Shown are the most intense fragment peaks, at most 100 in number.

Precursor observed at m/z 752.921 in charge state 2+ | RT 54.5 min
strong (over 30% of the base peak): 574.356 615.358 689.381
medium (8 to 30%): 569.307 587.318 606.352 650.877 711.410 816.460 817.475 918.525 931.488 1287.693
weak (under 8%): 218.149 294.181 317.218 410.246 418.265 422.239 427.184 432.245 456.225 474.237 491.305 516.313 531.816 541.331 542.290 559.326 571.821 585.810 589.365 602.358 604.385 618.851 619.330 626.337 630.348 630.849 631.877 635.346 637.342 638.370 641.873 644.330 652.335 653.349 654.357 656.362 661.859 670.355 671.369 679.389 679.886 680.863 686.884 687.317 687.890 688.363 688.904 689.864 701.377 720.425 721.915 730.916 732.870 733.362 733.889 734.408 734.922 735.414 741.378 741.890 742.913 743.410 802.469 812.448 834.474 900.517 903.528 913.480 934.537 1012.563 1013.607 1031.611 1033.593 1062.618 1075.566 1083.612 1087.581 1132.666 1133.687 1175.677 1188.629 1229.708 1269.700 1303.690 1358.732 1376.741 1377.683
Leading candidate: FGAPTITKDGVTVAK
Est. probability: 0.99
Mods: none | Calculated monoisotopic mass: 1503.8297 Da | Share of listed intensity explained: 74% | Bond coverage: 13 of 14 | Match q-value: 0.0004 | Stretches of unproven order: G10-V11
Peak annotations:
218.149,y(2)
317.218,y(3)
418.265,y(4)
456.225,b(5)-H2O
474.237,b(5)
516.313,y(10)++
541.331,PTITK internal
559.326,a(6)
569.307,b(6)-H2O
574.356,y(6)
585.810,b(12)-H2O++
587.318,b(6)
606.352,y(12)-H2O++
615.358,y(12)++
635.346,b(13)-H2O++
641.873,y(13)-H2O++
650.877,y(13)++
656.362,PTITKD internal
670.355,b(7)-H2O
671.369,y(7)-H2O
679.389,y(14)++
679.886,y(14)++ isotope
688.363,b(7)
689.381,y(7)
816.460,b(8)
817.475,y(8)
900.517,y(9)-H2O
913.480,b(9)-H2O
918.525,y(9)
931.488,b(9)
1013.607,y(10)-H2O
1031.611,y(10)
1087.581,b(11)
1132.666,y(11)
1188.629,b(12)
1229.708,y(12)
1287.693,b(13)
1358.732,b(14)

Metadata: The sample: organism: acid mine drainage microbial community; material: biofilm; time: time point 0; setting: laboratory bioreactor, 40 °C, aerobic. Enzyme: trypsin. Run on LTQ Orbitrap Velos, fragmented with CID.